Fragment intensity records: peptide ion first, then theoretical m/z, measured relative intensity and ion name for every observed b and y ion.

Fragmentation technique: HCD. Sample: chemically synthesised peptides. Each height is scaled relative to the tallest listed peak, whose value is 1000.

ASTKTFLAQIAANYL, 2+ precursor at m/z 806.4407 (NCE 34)
132.102 / 60 "y1", 159.076 / 80 "b2", 260.124 / 10 "b3", 295.165 / 770 "y2", 375.213 / 20 "b7 2+", 388.219 / 100 "b4",
409.208 / 80 "y3", 410.732 / 170 "b8 2+", 474.761 / 570 "b9 2+", 489.267 / 180 "b5", 531.303 / 300 "b10 2+", 551.282 / 30 "y5",
566.822 / 110 "b11 2+", 602.340 / 50 "b12 2+", 636.335 / 180 "b6", 727.406 / 20 "y13 2+", 740.893 / 50 "b14 2+", 749.419 / 400 "b7",
820.456 / 400 "b8", 948.515 / 1000 "b9", 1061.599 / 150 "b10", 1132.636 / 80 "b11", 1203.673 / 60 "b12", 1317.716 / 60 "b13"

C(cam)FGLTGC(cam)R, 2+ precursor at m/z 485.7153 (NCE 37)
175.119 / 190 "y1", 308.106 / 90 "b2", 365.128 / 250 "b3", 392.171 / 160 "y3", 493.219 / 350 "y4", 606.303 / 130 "y5",
663.324 / 1000 "y6", 810.393 / 180 "y7"

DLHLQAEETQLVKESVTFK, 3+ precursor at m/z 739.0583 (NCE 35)
147.113 / 580 "y1", 229.118 / 80 "b2", 240.134 / 70 "b4 2+", 294.181 / 360 "y2", 366.177 / 1000 "b3", 395.229 / 240 "y3",
404.203 / 10 "b7 2+", 419.737 / 90 "y7 2+", 468.725 / 40 "b8 2+", 479.261 / 250 "b4", 494.297 / 50 "y4", 519.249 / 70 "b9 2+",
525.813 / 30 "y9 2+", 581.329 / 200 "y5", 583.278 / 40 "b10 2+", 589.843 / 20 "y10 2+", 607.320 / 220 "b5", 639.820 / 20 "b11 2+",
640.366 / 50 "y11 2+", 678.357 / 180 "b6", 689.354 / 20 "b12 2+", 704.888 / 30 "y12 2+", 710.372 / 270 "y6", 769.409 / 40 "y13 2+",
804.928 / 80 "y14 2+", 807.400 / 160 "b7", 817.923 / 30 "b14 2+", 838.467 / 360 "y7", 861.439 / 50 "b15 2+", 868.957 / 70 "y15 2+",
925.499 / 100 "y16 2+", 936.442 / 150 "b8", 937.535 / 210 "y8", 1037.490 / 70 "b9", 1050.619 / 110 "y9", 1165.548 / 70 "b10",
1178.678 / 30 "y10", 1278.632 / 30 "b11", 1377.701 / 20 "b12"

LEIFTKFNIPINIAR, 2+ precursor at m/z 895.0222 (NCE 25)
175.119 / 90 "y1", 243.134 / 270 "b2", 246.156 / 80 "y2", 356.218 / 280 "b3", 359.240 / 30 "y3", 473.283 / 50 "y4",
503.286 / 140 "b4", 593.359 / 120 "y10 2+", 604.334 / 220 "b5", 643.883 / 220 "y11 2+", 683.420 / 1000 "y6", 717.417 / 450 "y12 2+",
732.429 / 140 "b6", 773.959 / 740 "y13 2+", 796.504 / 190 "y7", 838.480 / 70 "y14 2+", 879.497 / 260 "b7", 910.547 / 490 "y8",
993.540 / 120 "b8", 1057.615 / 900 "y9", 1106.625 / 390 "b9", 1185.710 / 250 "y10", 1286.758 / 210 "y11", 1316.761 / 20 "b11",
1433.826 / 80 "y12", 1543.888 / 30 "b13", 1546.910 / 20 "y13", 1614.925 / 30 "b14"

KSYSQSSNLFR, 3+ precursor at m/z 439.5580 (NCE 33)
175.119 / 740 "y1", 216.134 / 70 "b2", 218.139 / 20 "y3 2+", 322.187 / 810 "y2", 379.198 / 170 "b3", 435.271 / 670 "y3",
466.230 / 250 "b4", 549.314 / 1000 "y4", 594.288 / 140 "b5", 636.346 / 560 "y5", 681.320 / 70 "b6", 723.378 / 560 "y6",
768.352 / 30 "b7", 882.395 / 50 "b8"